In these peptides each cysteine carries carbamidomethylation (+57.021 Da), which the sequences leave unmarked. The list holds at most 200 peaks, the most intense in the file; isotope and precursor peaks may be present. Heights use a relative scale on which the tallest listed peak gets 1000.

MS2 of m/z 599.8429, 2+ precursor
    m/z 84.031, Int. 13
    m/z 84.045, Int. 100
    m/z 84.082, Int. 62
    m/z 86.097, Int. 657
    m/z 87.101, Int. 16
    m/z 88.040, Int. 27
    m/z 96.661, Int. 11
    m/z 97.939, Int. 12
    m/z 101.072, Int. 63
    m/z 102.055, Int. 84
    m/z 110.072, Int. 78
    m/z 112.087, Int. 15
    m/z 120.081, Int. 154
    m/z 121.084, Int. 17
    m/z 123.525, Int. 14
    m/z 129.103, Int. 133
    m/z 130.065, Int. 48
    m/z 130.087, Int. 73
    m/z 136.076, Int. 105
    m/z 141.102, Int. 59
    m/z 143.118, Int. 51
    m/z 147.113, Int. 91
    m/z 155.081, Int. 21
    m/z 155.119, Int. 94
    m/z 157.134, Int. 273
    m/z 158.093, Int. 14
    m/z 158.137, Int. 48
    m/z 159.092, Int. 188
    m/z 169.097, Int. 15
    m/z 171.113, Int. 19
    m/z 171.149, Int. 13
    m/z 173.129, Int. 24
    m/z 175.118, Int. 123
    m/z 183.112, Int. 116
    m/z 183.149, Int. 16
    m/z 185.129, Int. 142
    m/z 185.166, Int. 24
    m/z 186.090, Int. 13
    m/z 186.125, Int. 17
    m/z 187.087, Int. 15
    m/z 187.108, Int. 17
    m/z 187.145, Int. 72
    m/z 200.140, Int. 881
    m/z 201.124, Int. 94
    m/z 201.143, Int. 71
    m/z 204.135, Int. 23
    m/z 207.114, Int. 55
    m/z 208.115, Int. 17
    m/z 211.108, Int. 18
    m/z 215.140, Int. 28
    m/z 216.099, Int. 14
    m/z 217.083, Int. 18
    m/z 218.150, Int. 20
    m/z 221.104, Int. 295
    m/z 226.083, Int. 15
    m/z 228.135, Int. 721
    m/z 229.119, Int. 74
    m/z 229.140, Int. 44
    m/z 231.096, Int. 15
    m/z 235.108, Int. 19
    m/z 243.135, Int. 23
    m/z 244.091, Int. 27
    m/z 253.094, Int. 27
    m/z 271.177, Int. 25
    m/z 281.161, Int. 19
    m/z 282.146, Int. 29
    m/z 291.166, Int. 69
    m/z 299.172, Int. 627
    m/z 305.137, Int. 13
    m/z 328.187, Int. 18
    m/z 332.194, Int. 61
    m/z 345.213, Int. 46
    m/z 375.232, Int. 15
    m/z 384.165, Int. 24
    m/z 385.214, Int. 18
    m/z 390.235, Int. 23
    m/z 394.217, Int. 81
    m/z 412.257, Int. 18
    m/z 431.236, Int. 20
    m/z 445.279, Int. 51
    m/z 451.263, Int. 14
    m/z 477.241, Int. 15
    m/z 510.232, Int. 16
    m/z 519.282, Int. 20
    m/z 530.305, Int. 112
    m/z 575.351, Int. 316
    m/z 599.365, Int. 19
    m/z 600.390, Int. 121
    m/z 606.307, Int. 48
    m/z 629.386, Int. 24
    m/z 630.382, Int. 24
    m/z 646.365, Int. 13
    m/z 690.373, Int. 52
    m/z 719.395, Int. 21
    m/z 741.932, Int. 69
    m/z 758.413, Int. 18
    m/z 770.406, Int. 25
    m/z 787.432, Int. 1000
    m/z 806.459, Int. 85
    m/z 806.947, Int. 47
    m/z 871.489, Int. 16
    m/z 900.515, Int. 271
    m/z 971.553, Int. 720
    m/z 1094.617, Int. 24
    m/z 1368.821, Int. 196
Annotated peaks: y_1 at 175.118, y_3 at 375.232, y_5 at 575.351, y_6 at 690.373, y_7 at 787.432, y_7 2+ at 394.217, y_8 at 900.515, y_9 at 971.553, b_2 at 228.135, b_3 at 299.172, b_4 at 412.257, y_1-NH3 at 158.093, y_7-NH3 at 770.406, y_7-H2O 2+ at 385.214, b_2-NH3 at 211.108, b_3-H2O at 281.161, b_3-NH3 at 282.146, a_2 at 200.140, a_3 at 271.177, int(IA-CO) at 157.134, int(SL-CO) at 173.129, int(SL-H2O) at 183.112, int(IA) at 185.129, int(SL) at 201.124, Imm-L/I at 86.097, Imm-D at 88.040, Imm-R-NH3 at 112.087, Imm-L/I 13C at 87.101, int(IA-CO) 13C at 158.137, a_2 13C at 201.143, b_2 13C at 229.140
Candidates, best first:
#1 NIALPDSLLSR: firm
Modifications: none
Formula: C52H91N15O17
Explained intensity: 64%
Bond coverage: 7 of 10
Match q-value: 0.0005
Order not shown by the fragments: N1-I2, S7-L8, L9-S10

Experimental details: The sample was obtained from Verticillium dahliae JR2. The study tests whether the clock proteins Frq and Frh of the plant pathogenic fungus Verticillium dahliae form a complex, and whether this depends on arginine 806 of Frh. GFP pull-downs from strains expressing Frh-GFP or Frh(R806H)-GFP were compared with a wild-type control carrying free GFP, in three biological replicates. Conditions of this sample: strain: JR2; material: mycelium; medium: simulated xylem medium; time: 2 days; extract: GFP pull-down eluate. The proteins underwent trypsin digestion. The peptides were measured on Q Exactive HF. The software merged each recognised isotope cluster into one peak at charge 1.